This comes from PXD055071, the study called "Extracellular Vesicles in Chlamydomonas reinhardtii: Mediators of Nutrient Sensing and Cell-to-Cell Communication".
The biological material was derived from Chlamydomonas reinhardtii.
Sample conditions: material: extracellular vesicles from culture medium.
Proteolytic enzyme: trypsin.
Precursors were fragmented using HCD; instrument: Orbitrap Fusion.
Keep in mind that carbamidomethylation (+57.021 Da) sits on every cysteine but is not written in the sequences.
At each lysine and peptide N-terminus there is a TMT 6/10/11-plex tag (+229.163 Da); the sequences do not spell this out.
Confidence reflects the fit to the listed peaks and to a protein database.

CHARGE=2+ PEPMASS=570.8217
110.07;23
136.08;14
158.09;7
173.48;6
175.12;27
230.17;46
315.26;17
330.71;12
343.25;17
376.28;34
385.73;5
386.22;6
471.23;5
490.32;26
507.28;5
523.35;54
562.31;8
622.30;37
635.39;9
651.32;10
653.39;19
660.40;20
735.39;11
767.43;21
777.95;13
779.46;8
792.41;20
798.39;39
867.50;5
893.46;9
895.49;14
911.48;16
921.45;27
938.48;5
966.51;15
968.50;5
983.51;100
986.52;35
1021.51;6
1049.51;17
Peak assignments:
y(1) +R	175.12
y(5)	651.32
y(6) +F	798.39
b(1) +I	343.25
b(2) +F	490.32
b(3) +Y	653.39
b(4) +N	767.43
b(5) +Q	895.49
y(1)-17	158.09
y(4)-17	471.23
a(1)	315.26
a(5)	867.50
precursor-17^2	562.31
imm(Y)	136.08
cleaved tag	230.17
Proposed peptide: IFYNQAR [firm]
PTMs: only the fixed ones | Formula: C50[13C]4H82N13[15N]O13 | Theoretical neutral mass: 1139.6290 Da | Mass error: -0.2 ppm | Matched intensity: 35% | Bond coverage: 6 of 6 | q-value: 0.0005 | Observed mass: 1139.629 Da | Order not fixed by the main ion series: none